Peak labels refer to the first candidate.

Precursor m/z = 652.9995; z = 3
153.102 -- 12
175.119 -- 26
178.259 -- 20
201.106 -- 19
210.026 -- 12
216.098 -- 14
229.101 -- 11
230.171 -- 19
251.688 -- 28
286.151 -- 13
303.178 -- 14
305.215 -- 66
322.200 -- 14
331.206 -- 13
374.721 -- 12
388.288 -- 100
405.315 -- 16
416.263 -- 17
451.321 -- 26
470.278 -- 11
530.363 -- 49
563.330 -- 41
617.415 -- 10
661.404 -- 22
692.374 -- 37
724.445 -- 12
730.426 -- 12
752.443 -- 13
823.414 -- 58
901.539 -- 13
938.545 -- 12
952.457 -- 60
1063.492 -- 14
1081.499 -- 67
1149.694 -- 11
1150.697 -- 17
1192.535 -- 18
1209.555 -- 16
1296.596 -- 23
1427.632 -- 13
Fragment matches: y8 at 1081.499, whole tag at 305.215, y7 at 952.457, y6 at 823.414, b2 at 530.363, y4 at 563.330, y5 at 692.374, y1 at 175.119, y10 at 1296.596, b3 at 661.404, int. PM-CO at 201.106, y9-NH3 at 1192.535, y3 at 416.263, y9 at 1209.555, a1 at 405.315, y2 at 303.178, int. SQ at 216.098, y8-H2O at 1063.492, b3-H2O²⁺ at 322.200, y11 at 1427.632, y2-NH3 at 286.151, b3²⁺ at 331.206, b4-H2O at 730.426, b4²⁺ at 374.721, int. PM at 229.101
Proposed sequence: K[TMTpro]PMSQEEMEFIQR
Confidence in the match: 0.90
Lower-ranked matches: [TMTpro]-KPMSQEEMEFIQR (0.05)
These differ only in where the modification sits.
Chemical formula: C78[13C]7H138N20[15N]2O26S2
Calculated mass: 1955.9770 Da
Matched intensity: 68%
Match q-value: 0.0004
Order not fixed by the main ion series: K1-P2

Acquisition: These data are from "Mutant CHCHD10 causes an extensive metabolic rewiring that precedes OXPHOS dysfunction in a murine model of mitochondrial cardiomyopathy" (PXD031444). In terms of species, the sample is from Mus musculus. Experimental condition: material: heart. The protease used was trypsin. Acquisition details: instrument Orbitrap Fusion Lumos, fragmentation HCD.